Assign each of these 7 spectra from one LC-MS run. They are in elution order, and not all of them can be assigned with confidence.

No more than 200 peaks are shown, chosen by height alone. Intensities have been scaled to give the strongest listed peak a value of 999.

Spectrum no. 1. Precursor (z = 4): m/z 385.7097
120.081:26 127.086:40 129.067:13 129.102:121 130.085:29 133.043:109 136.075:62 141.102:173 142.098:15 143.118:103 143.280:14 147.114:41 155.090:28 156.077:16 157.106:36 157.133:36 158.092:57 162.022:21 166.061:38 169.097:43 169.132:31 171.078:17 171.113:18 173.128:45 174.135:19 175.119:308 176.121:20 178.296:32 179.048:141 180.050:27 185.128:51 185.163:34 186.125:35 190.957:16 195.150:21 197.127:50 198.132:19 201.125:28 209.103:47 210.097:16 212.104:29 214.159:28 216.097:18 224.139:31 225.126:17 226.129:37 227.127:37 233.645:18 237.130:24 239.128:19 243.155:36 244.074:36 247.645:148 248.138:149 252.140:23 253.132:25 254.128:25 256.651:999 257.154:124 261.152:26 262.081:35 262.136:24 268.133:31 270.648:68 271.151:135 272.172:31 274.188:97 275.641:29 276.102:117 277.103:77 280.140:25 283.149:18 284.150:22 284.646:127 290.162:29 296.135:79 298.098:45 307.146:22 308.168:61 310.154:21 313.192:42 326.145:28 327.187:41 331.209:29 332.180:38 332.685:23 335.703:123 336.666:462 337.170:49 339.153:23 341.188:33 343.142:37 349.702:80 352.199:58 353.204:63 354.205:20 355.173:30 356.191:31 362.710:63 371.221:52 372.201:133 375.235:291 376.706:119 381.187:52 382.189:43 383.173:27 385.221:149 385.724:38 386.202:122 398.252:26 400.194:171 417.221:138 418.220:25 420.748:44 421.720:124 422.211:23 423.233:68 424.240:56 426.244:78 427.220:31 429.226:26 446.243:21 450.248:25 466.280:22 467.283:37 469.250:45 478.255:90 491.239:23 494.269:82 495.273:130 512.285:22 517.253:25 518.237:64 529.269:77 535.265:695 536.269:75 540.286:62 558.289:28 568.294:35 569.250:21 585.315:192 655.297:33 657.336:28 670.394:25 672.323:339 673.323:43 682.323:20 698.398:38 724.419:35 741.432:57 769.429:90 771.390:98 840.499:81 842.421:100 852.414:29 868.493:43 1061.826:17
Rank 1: RNEK[+57.0215]IAVHC[+57.0215]TVR, probability 0.75
Fragment annotation: y4+ at 535.265, y5++ at 336.666, y5+ at 672.323, y1+ at 175.119, y3+ at 375.235, b4+ at 585.315, b3+ at 400.194, b2+ at 271.151, a3+ at 372.201, b4-NH3++ at 284.646, y7++ at 421.720, b6-NH3++ at 376.706, imm C(cam) at 133.043, int. AV-CO at 143.118, y7+ at 842.421, y6+ at 771.390, y2+ at 274.188, b6+ at 769.429, y8++ at 478.255, b8-H2O++ at 494.269, a7+ at 840.499, b5++ at 349.702, b7-NH3++ at 426.244, y4+ M+1 at 536.269, y4-NH3+ at 518.237, a6+ at 741.432, y1-NH3+ at 158.092, int. IA at 185.128, y5++ M+1 at 337.170, int. HC[+57.0215] at 298.098, y8-H2O++ at 469.250, int. TV-CO at 173.128, y5+ M+1 at 673.323, b7+ at 868.493, b5+ at 698.398, a2+ at 243.155, int. IA-CO at 157.133, b4-NH3+ at 568.294, y5-NH3+ at 655.297, b5-NH3++ at 341.188, y4++ at 268.133, int. TV at 201.125, b3-NH3+ at 383.173, a5+ at 670.394, y4-H2O+ at 517.253, b2-NH3+ at 254.128, b4-H2O++ at 284.150, y1+ M+1 at 176.121, int. AV at 171.113

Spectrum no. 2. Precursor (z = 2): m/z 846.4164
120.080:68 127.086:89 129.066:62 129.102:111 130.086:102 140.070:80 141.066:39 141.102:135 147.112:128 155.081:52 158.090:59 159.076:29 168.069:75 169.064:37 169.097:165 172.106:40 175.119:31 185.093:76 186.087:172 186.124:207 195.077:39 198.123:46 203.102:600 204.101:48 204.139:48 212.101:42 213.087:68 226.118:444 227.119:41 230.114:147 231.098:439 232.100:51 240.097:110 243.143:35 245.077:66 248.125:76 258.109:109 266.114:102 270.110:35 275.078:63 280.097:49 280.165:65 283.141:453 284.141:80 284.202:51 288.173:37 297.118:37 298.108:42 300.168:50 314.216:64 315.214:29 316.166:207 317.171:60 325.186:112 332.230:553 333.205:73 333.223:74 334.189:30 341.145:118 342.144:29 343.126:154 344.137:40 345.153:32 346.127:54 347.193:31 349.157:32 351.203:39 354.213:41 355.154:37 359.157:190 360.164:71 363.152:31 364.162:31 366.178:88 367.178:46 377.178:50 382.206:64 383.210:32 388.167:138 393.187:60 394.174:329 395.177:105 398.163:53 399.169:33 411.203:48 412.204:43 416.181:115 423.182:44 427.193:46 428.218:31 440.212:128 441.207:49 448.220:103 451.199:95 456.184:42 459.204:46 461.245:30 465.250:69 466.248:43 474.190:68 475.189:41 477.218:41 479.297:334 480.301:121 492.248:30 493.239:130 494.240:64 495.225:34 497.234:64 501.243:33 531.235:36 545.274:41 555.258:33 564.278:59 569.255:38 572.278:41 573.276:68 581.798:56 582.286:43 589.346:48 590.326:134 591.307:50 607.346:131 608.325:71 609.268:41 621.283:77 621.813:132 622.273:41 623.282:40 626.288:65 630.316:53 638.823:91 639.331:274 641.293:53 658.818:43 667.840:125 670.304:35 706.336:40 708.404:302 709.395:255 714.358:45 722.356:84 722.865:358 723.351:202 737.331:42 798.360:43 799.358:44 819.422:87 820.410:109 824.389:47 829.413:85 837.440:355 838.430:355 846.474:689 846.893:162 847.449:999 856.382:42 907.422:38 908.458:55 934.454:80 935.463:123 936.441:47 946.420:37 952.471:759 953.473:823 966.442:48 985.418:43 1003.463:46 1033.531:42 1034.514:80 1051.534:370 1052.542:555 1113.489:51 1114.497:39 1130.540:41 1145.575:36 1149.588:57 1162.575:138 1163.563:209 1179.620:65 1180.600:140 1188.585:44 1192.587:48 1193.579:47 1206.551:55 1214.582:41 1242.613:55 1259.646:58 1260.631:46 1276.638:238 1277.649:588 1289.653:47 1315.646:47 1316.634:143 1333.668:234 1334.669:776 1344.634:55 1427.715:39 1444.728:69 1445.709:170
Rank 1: TEQGPQVDETQFK[+57.0215]K, probability 0.90
Fragment annotation: y7+ M+1 at 953.473, y7+ at 952.471, a2+ at 203.102, y2+ at 332.230, int. QGP at 283.141, int. PQ at 226.118, b2+ at 231.098, y8+ at 1051.534, y12-NH3++ at 722.865, y6+ at 837.440, y3+ at 479.297, y5+ at 708.404, y10+ at 1276.638, y11+ at 1333.668, b3+ at 359.157, int. QG at 186.087, int. TQ at 230.114, y11-NH3+ at 1316.634, y9-NH3+ at 1162.575, y4-NH3+ at 590.326, y4+ at 607.346, int. PQVD at 440.212, y1+ at 147.112, y7-NH3+ at 935.463, y3+ M+1 at 480.301, b3-H2O+ at 341.145, b4+ at 416.181, int. PQV at 325.186, y1-H2O+ at 129.102, int. EQ-H2O at 240.097, y6-NH3+ at 820.410, int. EQ at 258.109, y1-NH3+ at 130.086, y10++ at 638.823, int. GP-CO at 127.086, y6-H2O+ at 819.422, b7-H2O+ at 722.356, y8-NH3+ at 1034.514, y7-H2O+ at 934.454, b3+ M+1 at 360.164, y12-NH3+ at 1444.728, imm F at 120.080, b2-H2O+ at 213.087, int. DE at 245.077, y9+ at 1179.620, y2-H2O+ at 314.216, int. GPQV at 382.206, y10-NH3+ at 1259.646, y9-NH3++ at 581.798, int. DET at 346.127, y10-NH3++ at 630.316, b6+ at 641.293, b4-H2O+ at 398.163, int. GP at 155.081, b2+ M+1 at 232.100, y4-H2O+ at 589.346, y11-H2O+ at 1315.646, int. PQ-CO at 198.123, y11-NH3++ at 658.818, y8-H2O+ at 1033.531, int. TQ-H2O at 212.101, int. PQ M+1 at 227.119, int. PQVDE at 569.255, int. PQVDET at 670.304, b5-H2O+ at 495.225, int. GPQV M+1 at 383.210

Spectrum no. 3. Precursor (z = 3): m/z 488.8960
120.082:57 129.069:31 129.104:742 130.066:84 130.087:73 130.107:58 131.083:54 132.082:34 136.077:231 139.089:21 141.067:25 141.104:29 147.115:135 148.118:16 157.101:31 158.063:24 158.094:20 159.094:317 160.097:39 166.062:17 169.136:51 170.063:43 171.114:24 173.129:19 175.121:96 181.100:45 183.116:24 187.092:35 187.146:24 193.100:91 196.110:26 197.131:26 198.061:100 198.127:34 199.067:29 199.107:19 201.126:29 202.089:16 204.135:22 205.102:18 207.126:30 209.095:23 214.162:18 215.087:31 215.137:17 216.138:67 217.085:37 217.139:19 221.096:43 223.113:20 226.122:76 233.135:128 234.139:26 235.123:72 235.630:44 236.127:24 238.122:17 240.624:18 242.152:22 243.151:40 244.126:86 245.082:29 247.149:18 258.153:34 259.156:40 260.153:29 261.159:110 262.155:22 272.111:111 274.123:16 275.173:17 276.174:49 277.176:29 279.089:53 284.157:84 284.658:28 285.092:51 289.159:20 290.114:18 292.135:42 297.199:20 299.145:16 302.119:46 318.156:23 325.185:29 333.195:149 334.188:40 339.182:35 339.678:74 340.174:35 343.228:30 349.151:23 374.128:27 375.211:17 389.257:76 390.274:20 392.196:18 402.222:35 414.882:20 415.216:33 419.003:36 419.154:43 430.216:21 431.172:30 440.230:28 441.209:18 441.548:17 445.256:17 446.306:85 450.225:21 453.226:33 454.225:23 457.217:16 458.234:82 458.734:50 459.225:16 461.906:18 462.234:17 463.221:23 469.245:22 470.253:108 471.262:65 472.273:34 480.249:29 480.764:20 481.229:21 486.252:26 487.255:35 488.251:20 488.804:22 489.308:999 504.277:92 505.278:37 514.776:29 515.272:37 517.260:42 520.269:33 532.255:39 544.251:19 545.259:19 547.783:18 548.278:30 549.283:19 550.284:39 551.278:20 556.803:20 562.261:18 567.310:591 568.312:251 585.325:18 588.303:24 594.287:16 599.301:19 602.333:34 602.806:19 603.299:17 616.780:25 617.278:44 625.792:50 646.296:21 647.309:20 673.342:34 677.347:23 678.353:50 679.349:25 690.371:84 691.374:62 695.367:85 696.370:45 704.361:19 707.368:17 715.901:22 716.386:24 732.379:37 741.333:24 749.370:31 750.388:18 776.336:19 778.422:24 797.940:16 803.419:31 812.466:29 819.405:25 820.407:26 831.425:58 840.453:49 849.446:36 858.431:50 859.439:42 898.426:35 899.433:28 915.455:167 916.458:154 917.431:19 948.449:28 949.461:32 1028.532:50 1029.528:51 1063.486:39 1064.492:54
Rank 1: GTMM[+15.9949]IGYQPHGTR, probability 0.90 or GTM[+15.9949]MIGYQPHGTR, probability 0.05
Fragment annotation (top candidate): y5+ at 567.310, y5+ M+1 at 568.312, imm Y at 136.077, y8+ at 915.455, y8+ M+1 at 916.458, y3+ at 333.195, b3-H2O+ at 272.111, y4+ at 470.253, y1+ at 175.121, y6+ at 695.367, y5++ at 284.157, y8++ at 458.234, y6-NH3++ at 339.678, a2+ at 131.083, y9+ M+1 at 1029.528, y7+ at 858.431, y9+ at 1028.532, y8++ M+1 at 458.734, y6+ M+1 at 696.370, y4++ at 235.630, y7+ M+1 at 859.439, y5-NH3+ at 550.284, y6-H2O++ at 339.182, y8-NH3+ at 898.426, y4-NH3+ at 453.226, y9++ at 514.776, y8-NH3+ M+1 at 899.433, y5++ M+1 at 284.658, b2-H2O+ at 141.067, y1-NH3+ at 158.094

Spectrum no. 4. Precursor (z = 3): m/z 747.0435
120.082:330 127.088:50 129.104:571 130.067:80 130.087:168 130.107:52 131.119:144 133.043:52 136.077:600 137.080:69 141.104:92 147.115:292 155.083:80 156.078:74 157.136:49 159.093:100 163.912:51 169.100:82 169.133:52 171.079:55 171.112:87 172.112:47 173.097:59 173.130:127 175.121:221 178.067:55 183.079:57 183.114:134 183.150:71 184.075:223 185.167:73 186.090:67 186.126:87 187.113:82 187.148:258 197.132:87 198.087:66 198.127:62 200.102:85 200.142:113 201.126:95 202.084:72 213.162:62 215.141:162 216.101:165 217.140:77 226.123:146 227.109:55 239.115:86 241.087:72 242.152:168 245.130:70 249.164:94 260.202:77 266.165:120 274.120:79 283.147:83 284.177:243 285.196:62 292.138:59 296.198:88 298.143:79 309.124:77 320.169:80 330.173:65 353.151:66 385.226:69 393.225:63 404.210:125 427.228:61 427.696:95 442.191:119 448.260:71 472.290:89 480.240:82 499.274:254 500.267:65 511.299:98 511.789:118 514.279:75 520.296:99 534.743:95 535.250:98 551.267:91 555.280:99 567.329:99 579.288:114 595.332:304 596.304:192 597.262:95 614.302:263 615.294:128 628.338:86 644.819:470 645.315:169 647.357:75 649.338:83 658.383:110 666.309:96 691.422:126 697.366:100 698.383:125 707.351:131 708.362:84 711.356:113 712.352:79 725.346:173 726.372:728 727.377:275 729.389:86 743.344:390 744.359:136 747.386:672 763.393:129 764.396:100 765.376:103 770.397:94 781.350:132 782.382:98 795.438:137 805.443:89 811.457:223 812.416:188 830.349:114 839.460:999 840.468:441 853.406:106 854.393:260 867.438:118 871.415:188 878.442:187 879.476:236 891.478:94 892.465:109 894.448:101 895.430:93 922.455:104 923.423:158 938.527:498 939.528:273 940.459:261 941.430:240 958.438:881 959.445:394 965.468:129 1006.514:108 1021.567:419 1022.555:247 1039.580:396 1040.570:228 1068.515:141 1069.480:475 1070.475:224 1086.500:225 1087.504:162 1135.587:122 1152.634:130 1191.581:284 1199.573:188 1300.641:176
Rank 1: KGVYFMLVTLQSQEDNTHK picked at isotope +1, probability 0.99
Fragment annotation: b7+ at 839.460, y8+ at 958.438, b6+ at 726.372, imm Y at 136.077, y1-H2O+ at 129.104, b8+ at 938.527, y9-NH3+ at 1069.480, b7+ M+1 at 840.468, b9-H2O+ at 1021.567, b9+ at 1039.580, y8+ M+1 at 959.445, y6+ at 743.344, imm F at 120.082, b5+ at 595.332, y1+ at 147.115, b6+ M+1 at 727.377, b8+ M+1 at 939.528, y5+ at 614.302, y4+ at 499.274, b9-NH3+ at 1022.555, y2+ at 284.177, y9+ at 1086.500, y9-NH3+ M+1 at 1070.475, y10+ at 1199.573, y7+ at 871.415, y11+ at 1300.641, y1-NH3+ at 130.087, y9+ M+1 at 1087.504, a6+ at 698.383, y2-H2O+ at 266.165, b9-NH3++ at 511.789, y7-H2O+ at 853.406, b9++ at 520.296, y5-NH3+ at 597.262, y9-H2O++ at 534.743, y7-NH3++ at 427.696, b2+ at 186.126, b2-NH3+ at 169.100, b4+ at 448.260, y3+ at 385.226, imm Y M+1 at 137.080, b3+ at 285.196, y1-H2O+ M+1 at 130.107

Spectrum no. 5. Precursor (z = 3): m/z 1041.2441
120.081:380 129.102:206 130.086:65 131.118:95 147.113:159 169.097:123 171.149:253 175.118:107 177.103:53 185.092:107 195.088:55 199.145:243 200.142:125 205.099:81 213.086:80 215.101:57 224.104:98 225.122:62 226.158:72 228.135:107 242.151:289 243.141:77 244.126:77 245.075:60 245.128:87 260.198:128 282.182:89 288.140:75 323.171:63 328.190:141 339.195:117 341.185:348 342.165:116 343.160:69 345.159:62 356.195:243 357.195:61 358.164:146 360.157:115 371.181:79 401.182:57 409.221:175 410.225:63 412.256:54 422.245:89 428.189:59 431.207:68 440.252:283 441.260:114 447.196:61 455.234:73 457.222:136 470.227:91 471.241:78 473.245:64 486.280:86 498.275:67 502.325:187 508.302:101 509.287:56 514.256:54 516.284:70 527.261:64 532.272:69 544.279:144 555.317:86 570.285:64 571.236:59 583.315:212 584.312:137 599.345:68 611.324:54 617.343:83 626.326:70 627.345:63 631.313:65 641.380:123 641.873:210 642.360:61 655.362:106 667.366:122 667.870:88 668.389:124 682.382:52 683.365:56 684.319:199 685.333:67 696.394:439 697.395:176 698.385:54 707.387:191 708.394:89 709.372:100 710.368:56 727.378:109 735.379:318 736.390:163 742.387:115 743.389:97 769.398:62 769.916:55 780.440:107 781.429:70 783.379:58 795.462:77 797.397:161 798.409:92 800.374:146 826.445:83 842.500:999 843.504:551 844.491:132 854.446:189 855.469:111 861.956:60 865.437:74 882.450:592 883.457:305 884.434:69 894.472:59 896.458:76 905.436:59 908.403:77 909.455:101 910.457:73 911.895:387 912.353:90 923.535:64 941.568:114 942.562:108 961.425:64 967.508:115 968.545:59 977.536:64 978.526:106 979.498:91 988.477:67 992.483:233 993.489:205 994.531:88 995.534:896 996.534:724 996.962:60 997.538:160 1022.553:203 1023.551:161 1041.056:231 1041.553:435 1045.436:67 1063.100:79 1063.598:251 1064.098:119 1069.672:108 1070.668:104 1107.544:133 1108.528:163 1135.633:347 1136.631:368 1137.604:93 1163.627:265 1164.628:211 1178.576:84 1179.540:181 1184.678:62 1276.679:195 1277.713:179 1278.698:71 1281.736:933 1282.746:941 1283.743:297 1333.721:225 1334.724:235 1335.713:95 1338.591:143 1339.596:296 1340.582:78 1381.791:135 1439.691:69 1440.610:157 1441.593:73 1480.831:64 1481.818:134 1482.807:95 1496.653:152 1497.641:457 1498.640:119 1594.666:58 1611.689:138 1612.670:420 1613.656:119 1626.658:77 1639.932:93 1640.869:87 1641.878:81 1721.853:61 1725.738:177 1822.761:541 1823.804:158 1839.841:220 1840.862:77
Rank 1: VVLNDGHFIPALGFGTTVPDKVPKDELIK picked at isotope +2, probability 0.99
Fragment annotation: y7+ at 842.500, y11+ M+1 at 1282.746, y11+ at 1281.736, b9+ at 995.534, b9+ M+1 at 996.534, b8+ at 882.450, y7+ M+1 at 843.504, int. PKDELI at 696.394, imm F at 120.081, a11+ M+1 at 1136.631, int. PDK at 341.185, a11+ at 1135.633, b7+ at 735.379, b8+ M+1 at 883.457, y11+ M+2 at 1283.743, int. ALG at 242.151, int. VPDK at 440.252, b11+ at 1163.627, a2+ at 171.149, y20++ M+1 at 1063.598, b2+ at 199.145, b13+ M+1 at 1334.724, b13+ at 1333.721, b11+ M+1 at 1164.628, y1-H2O+ at 129.102, a7+ at 707.387, y4+ at 502.325, int. PKDELI M+1 at 697.395, b9+ M+2 at 997.538, y1+ at 147.113, int. DEL at 358.164, y2+ at 260.198, y11++ at 641.380, b13++ at 667.366, y20++ M+2 at 1064.098, int. VPDK M+1 at 441.260, y8+ at 941.568, y9+ at 1069.672, y9+ M+1 at 1070.668, y15+ at 1639.932, int. PKDE at 470.227, int. IPA at 282.182, a7+ M+1 at 708.394, b13++ M+1 at 667.870, y5+ at 617.343, y20++ at 1063.100, b8-NH3+ at 865.437, int. LND at 343.160, y5-H2O+ at 599.345, b9++ at 498.275, y1-NH3+ at 130.086, b9-H2O+ at 977.536, y10+ at 1184.678, b17-NH3++ at 861.956

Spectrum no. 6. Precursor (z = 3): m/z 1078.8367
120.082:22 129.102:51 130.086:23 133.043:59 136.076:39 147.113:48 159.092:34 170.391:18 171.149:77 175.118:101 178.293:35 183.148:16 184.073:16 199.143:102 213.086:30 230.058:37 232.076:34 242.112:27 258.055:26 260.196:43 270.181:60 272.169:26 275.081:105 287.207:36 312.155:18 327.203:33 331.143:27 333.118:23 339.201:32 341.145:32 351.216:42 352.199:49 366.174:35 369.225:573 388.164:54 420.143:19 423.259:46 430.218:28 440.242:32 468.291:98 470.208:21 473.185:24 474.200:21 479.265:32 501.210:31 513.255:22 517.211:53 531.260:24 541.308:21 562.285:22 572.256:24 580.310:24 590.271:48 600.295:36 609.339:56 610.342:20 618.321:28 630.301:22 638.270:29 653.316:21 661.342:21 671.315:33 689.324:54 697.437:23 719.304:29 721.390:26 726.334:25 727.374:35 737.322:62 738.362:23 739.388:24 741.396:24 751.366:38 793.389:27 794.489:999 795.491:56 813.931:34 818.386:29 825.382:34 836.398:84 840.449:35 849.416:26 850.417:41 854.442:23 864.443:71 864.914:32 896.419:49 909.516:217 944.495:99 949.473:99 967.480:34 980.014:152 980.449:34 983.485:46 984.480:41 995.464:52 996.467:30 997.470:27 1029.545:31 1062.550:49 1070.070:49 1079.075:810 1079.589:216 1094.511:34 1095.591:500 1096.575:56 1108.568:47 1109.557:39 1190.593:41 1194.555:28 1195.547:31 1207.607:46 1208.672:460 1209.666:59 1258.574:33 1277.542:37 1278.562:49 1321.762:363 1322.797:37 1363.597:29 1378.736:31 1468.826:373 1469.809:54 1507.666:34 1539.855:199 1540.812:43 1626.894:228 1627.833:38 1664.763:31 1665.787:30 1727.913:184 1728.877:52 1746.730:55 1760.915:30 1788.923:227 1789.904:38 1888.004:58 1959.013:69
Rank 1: C[+57.0215]NLEIIDHIVGNQPDQEM[+15.9949]QSASEWYLK picked at isotope +1, probability 0.85
Fragment annotation: b2+ at 275.081, a1+ at 133.043, y4+ at 609.339, b3+ at 388.164, b4+ at 517.211, b8+ at 995.464, y1-H2O+ at 129.102, y1+ at 147.113, y3+ at 423.259, b10+ at 1207.607, y8+ at 983.485, y2+ at 260.196, b10-NH3+ at 1190.593, y8+ M+1 at 984.480, imm Y at 136.076, y9-NH3+ at 1094.511, imm W at 159.092, y10+ at 1258.574, b8+ M+1 at 996.467, b14-H2O++ at 793.389, b8+ M+2 at 997.470, b2-NH3+ at 258.055, y1-NH3+ at 130.086, b5+ at 630.301, y4+ M+1 at 610.342

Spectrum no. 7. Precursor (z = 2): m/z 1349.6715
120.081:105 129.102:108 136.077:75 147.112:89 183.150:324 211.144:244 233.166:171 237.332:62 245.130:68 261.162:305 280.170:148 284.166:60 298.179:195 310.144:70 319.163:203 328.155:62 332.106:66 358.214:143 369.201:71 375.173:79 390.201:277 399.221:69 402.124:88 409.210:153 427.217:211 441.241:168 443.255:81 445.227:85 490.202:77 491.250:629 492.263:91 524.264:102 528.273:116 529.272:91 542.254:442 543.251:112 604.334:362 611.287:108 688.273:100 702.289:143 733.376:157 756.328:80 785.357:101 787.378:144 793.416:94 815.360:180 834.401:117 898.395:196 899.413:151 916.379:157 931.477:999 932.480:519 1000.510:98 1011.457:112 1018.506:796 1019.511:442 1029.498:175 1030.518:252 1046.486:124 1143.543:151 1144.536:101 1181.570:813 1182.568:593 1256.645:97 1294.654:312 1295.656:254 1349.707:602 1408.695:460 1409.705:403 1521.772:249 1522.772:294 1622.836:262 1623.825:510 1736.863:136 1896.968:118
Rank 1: IFPISEDC[+57.0215]LTLNIYSPTEITAGDK picked at isotope +1, probability 0.99
Fragment annotation: y9+ at 931.477, y11+ at 1181.570, y10+ at 1018.506, y5+ at 491.250, y11+ M+1 at 1182.568, y9+ M+1 at 932.480, y15+ M+1 at 1623.825, y13+ at 1408.695, y10+ M+1 at 1019.511, y13+ M+1 at 1409.705, y6+ at 604.334, int. PI-CO at 183.150, y12+ at 1294.654, b2+ at 261.162, y14+ M+1 at 1522.772, y4+ at 390.201, y15+ at 1622.836, y12+ M+1 at 1295.656, y14+ at 1521.772, int. PI at 211.144, int. PISE at 427.217, y3+ at 319.163, int. PIS at 298.179, a2+ at 233.166, y7+ at 733.376, b3+ at 358.214, y1-H2O+ at 129.102, imm F at 120.081, y10-H2O+ at 1000.510, y1+ at 147.112, int. C[+57.0215]LT at 375.173, int. DC[+57.0215]LT at 490.202, imm Y at 136.077, int. FP at 245.130

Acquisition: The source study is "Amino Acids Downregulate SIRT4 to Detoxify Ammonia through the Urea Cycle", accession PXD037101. The sample was obtained from Mus musculus. The study asks how amino acids regulate ammonia removal and shows that SIRT4 removes lysine carbamylation from ornithine transcarbamylase (OTC K307) to inactivate it. These two runs are carbamyl-lysine-enriched peptide analyses of mouse liver, used to screen for carbamylated proteins. The sample was digested using trypsin. Fragment spectra were generated by HCD and measured on Orbitrap Fusion Lumos.